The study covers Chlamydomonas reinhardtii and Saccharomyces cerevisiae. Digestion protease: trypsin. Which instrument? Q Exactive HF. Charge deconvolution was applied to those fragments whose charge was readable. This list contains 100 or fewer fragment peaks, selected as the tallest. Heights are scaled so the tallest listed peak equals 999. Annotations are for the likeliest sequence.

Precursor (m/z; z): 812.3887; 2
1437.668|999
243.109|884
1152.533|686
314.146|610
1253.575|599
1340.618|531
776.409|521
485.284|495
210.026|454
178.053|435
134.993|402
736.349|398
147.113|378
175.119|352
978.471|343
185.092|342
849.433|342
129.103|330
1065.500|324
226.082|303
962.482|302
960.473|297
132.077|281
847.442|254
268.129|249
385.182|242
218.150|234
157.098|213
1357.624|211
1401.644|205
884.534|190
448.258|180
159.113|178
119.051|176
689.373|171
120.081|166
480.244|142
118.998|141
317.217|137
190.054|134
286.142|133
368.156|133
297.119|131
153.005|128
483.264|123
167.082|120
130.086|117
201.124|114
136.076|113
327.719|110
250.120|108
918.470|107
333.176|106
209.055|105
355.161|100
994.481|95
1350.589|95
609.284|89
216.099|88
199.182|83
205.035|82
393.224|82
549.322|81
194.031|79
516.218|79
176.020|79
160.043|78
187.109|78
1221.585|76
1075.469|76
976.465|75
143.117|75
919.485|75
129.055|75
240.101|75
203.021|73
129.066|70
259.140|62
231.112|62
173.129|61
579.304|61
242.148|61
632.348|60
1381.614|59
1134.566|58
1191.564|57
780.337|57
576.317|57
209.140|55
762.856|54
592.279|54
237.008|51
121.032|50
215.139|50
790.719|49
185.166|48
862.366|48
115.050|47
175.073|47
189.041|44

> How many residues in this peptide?
The peptide is 15 residues long.

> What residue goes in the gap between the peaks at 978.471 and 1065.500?
The gap is 87.029, which matches serine (S), residue mass 87.032.

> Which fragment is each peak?
129.103 is y1-H2O | 130.086 is y1-NH3 | 147.113 is y1 | 159.113 is a2 | 187.109 is b2 | 268.129 is int. PST-H2O | 286.142 is int. PST | 317.217 is y3 | 448.258 is y4 | 576.317 is y5 | 736.349 is y6 | 762.856 is y14(2+) | 849.433 is y7 | 960.473 is y8-H2O | 978.471 is y8 | 1065.500 is y9 | 1152.533 is y10 | 1253.575 is y11 | 1340.618 is y12 | 1437.668 is y13

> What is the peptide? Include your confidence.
{"VSPSTSSELC[Carbamidomethyl]QMGLK": "very high, 99%"}

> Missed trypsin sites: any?
None present.